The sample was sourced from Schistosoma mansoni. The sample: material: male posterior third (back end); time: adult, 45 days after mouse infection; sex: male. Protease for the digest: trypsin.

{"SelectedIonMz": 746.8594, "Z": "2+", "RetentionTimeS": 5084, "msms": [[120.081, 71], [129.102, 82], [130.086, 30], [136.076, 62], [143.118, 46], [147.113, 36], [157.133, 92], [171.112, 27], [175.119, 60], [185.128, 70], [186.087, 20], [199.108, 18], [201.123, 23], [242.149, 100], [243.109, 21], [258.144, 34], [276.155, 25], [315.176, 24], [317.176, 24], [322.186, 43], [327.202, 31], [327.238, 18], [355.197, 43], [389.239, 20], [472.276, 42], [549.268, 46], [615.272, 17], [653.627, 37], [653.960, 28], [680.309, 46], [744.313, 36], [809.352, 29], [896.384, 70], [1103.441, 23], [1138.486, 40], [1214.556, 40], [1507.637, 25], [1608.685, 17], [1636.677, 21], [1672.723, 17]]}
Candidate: ALGLNQSEMC[Carbamidomethyl]IEK
Assignment confidence: 0.99
Competing matches: none
Modifications: carbamidomethylation on C10
Theoretical neutral mass: 1491.7062 Da
Order taken from the database: A1-L2, N5-Q6
Matched peaks: 147.113 = y1 | 276.155 = y2 | 389.239 = y3 | 549.268 = y4 | 680.309 = y5 | 809.352 = y6 | 896.384 = y7 | 1138.486 = y9 | 185.128 = b2 | 242.149 = b3 | 129.102 = y1-H2O | 130.086 = y1-NH3 | 258.144 = y2-H2O | 157.133 = a2 | 143.118 = int(LG-CO) | 171.112 = int(LG) | 243.109 = int(NQ)